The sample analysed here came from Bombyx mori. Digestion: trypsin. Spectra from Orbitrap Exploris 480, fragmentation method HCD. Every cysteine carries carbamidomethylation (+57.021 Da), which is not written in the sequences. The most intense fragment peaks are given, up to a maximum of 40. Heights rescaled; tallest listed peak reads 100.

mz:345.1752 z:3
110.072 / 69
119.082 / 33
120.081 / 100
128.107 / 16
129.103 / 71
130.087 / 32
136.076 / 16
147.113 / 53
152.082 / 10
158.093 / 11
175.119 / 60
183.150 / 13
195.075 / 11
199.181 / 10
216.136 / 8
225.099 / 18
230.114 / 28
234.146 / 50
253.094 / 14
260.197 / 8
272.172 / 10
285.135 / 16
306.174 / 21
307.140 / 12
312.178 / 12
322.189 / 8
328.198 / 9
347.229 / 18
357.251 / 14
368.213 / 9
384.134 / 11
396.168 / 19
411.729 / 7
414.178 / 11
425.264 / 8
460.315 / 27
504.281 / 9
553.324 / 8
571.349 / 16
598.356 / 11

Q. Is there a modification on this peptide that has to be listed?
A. None.

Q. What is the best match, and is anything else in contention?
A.
#1 HDMPGALHR (fairly confident)

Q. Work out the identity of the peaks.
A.
110.072 imm(H)
158.093 y1-NH3
175.119 y1
225.099 a2
253.094 b2
312.178 y2
322.189 internal-ALH
384.134 b3
425.264 y3
553.324 y5